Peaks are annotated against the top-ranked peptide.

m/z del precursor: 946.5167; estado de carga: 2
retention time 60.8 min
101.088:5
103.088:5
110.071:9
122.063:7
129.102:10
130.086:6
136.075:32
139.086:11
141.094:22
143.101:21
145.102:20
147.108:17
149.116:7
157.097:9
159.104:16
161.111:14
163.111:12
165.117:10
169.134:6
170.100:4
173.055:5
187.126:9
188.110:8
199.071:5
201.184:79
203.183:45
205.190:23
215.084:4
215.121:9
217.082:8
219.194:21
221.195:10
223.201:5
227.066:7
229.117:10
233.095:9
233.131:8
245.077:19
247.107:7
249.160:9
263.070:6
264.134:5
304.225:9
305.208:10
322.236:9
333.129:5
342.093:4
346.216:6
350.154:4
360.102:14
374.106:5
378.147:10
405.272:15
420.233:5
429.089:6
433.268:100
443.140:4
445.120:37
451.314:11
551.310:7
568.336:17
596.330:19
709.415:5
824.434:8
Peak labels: 451.314 is y1 +K(+304.21); 433.268 is b1 +(+304.21)-Q; 596.330 is b2 +Y; 709.415 is b3 +L; 824.434 is b4 +D; 405.272 is a1; 568.336 is a2; 342.093 is internal DED-H2O; 360.102 is internal DED; 136.075 is immonium Y; 305.208 is cleaved tag
Best match: (+304.21)-QYLDEDM(+15.99)LLK(+304.21)
Confidence: almost certain, 99%
PTMs: an iTRAQ 8-plex tag on the N-terminus, oxidation on M7 and an iTRAQ 8-plex tag on K10
Molecular formula: C70[13C]14H138N18[15N]2O26S
Calculated mass: 1891.0222 Da
Precursor mass error: -1.8 ppm
Share of listed intensity explained: 27%
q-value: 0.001

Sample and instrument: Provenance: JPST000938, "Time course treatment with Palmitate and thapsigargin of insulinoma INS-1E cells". Species sampled: Rattus rattus. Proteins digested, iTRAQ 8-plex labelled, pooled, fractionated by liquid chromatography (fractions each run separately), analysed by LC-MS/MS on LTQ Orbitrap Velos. The digesting enzyme was trypsin. Run on LTQ Orbitrap Velos, fragmented with HCD.